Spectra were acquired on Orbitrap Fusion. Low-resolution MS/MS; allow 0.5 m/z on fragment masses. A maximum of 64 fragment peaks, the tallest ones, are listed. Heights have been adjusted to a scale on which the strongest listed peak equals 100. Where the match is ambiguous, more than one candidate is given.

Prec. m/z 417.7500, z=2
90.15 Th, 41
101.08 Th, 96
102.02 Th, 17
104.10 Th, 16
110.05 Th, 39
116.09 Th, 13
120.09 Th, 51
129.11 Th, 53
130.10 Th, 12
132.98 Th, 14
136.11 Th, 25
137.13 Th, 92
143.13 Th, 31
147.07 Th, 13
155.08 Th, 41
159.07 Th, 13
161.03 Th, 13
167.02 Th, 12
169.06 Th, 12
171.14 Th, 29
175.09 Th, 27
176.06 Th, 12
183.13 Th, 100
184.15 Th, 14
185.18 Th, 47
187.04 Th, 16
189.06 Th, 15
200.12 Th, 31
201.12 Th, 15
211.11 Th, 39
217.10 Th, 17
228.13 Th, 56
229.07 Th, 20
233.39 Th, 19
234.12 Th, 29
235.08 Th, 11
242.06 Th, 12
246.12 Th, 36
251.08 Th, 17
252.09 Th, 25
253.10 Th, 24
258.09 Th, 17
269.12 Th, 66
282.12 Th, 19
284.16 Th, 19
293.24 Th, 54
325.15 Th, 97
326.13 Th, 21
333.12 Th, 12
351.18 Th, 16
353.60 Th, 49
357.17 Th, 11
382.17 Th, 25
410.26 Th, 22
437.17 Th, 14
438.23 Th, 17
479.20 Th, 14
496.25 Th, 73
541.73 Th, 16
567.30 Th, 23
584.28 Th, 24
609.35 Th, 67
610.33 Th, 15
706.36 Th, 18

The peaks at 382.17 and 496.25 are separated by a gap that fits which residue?
Observed 114.08, residue mass 114.04, matched to asparagine (N).

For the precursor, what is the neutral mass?
M = (m/z − 1.00728) × 2 = 833.485 Da.

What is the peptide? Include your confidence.
1) GAPLNINK[Label:13C(6)15N(2)] (0.99)

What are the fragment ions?
155.08 is y1, 269.12 is y2, 382.17 is y3, 496.25 is y4, 609.35 is y5, 706.36 is y6, 353.60 is y6(2+), 129.11 is b2, 137.13 is y1-18, 251.08 is y2-18, 252.09 is y2-17, 479.20 is y4-17, 101.08 is a2, 610.33 is y5 iso1

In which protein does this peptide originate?
TBC1 domain family member 5 (TBC1D5, Q92609), residues 449 to 456.

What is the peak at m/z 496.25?
m/z 496.25 is assigned as y4, that is, the last 4 residues (NINK), charge 1+.

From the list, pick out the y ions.
y1, y2, y3, y4, y5 and y6.